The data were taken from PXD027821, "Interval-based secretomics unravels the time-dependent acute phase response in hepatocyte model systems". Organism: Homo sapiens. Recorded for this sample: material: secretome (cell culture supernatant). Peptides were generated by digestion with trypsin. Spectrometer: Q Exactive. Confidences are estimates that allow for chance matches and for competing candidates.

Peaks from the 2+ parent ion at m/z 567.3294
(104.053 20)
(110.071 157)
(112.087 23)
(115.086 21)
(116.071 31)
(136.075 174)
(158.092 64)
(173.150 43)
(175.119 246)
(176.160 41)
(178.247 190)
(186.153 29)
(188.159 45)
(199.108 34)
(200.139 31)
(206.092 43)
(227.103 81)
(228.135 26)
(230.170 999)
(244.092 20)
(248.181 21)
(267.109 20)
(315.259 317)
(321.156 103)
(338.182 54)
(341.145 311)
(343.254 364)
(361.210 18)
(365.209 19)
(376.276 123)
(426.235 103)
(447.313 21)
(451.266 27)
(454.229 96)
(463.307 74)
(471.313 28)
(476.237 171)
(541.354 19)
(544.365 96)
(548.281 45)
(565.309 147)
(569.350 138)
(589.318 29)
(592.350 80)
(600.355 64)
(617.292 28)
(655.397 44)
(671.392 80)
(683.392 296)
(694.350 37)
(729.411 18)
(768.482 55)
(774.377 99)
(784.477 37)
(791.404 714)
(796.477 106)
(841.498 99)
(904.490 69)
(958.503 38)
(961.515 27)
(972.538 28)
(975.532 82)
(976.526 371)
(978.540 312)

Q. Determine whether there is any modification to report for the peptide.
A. Yes, it has a TMT 6/10/11-plex tag on the N-terminus.

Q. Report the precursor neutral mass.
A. 1132.644 Da, where the mass equals 2 times (m/z − 1.00728).

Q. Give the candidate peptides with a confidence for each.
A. [+229.1629]-IPENIYR
Confidence: very strong, 99%

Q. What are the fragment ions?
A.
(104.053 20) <?>
(110.071 157) <?>
(112.087 23) <imm. R-NH3>
(115.086 21) <?>
(116.071 31) <?>
(136.075 174) <imm. Y>
(158.092 64) <y1-NH3>
(173.150 43) <?>
(175.119 246) <y1>
(176.160 41) <?>
(178.247 190) <?>
(186.153 29) <?>
(188.159 45) <?>
(199.108 34) <int. PE-CO>
(200.139 31) <int. NI-CO>
(206.092 43) <?>
(227.103 81) <int. PE>
(228.135 26) <int. NI>
(230.170 999) <intact tag>
(244.092 20) <int. EN>
(248.181 21) <?>
(267.109 20) <?>
(315.259 317) <a1>
(321.156 103) <y2-NH3>
(338.182 54) <y2>
(341.145 311) <int. PEN>
(343.254 364) <b1>
(361.210 18) <?>
(365.209 19) <?>
(376.276 123) <?>
(426.235 103) <?>
(447.313 21) <?>
(451.266 27) <y3>
(454.229 96) <int. PENI>
(463.307 74) <?>
(471.313 28) <?>
(476.237 171) <?>
(541.354 19) <a3>
(544.365 96) <?>
(548.281 45) <y4-NH3>
(565.309 147) <y4>
(569.350 138) <b3>
(589.318 29) <?>
(592.350 80) <?>
(600.355 64) <?>
(617.292 28) <int. PENIY>
(655.397 44) <a4>
(671.392 80) <?>
(683.392 296) <b4>
(694.350 37) <y5>
(729.411 18) <?>
(768.482 55) <a5>
(774.377 99) <y6-NH3>
(784.477 37) <?>
(791.404 714) <y6>
(796.477 106) <b5>
(841.498 99) <?>
(904.490 69) <?>
(958.503 38) <?>
(961.515 27) <?>
(972.538 28) <?>
(975.532 82) <?>
(976.526 371) <?>
(978.540 312) <?>